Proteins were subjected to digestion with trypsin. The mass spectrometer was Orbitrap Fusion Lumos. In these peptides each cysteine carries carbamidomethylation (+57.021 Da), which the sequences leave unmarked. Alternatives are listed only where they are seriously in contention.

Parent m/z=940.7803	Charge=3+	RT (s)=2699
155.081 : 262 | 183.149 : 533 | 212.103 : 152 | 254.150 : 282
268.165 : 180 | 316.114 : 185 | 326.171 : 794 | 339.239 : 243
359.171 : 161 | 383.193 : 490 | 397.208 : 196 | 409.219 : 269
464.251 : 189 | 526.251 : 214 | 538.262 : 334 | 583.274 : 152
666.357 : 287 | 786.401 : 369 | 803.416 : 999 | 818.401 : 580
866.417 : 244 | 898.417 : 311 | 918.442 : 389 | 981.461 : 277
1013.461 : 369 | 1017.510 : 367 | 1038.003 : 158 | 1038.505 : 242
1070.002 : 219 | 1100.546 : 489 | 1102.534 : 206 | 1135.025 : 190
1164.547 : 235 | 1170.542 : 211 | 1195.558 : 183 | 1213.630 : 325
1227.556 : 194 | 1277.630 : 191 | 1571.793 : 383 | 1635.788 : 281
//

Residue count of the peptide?
24 amino acid residues.

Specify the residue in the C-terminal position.
Arginine (R)

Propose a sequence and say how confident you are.
VGPLDAELTECPNFLM[Oxidation]VDHKEFSR, very high

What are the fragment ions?
155.081 [internal GP]; 212.103 [internal PN]; 254.150 [b_3]; 268.165 [internal GPL]; 316.114 [internal DAE]; 326.171 [internal PLD]; 359.171 [internal PNF]; 383.193 [internal GPLD]; 397.208 [internal PLDA]; 409.219 [y_3]; 464.251 [b_5-H2O]; 526.251 [internal PLDAE]; 538.262 [y_4]; 666.357 [y_5]; 786.401 [y_13-CH4SO 2+]; 803.416 [y_6]; 818.401 [y_13 2+]; 866.417 [y_14-CH4SO 2+]; 898.417 [y_14 2+]; 918.442 [y_7]; 981.461 [y_16-CH4SO 2+]; 1013.461 [y_16 2+]; 1017.510 [y_8]; 1038.003 [y_17-CH4SO 2+]; 1038.505 [y_17-CH4SO 2+ isotope]; 1070.002 [y_17 2+]; 1100.546 [y_9-CH4SO]; 1164.547 [y_9]; 1195.558 [y_20-CH4SO 2+]; 1213.630 [y_10-CH4SO]; 1227.556 [y_20 2+]; 1277.630 [y_10]; 1571.793 [y_13-CH4SO]; 1635.788 [y_13]

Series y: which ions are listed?
y3, y4, y5, y6, y7, y8, y9, y10, y13, y14, y16, y17 and y20.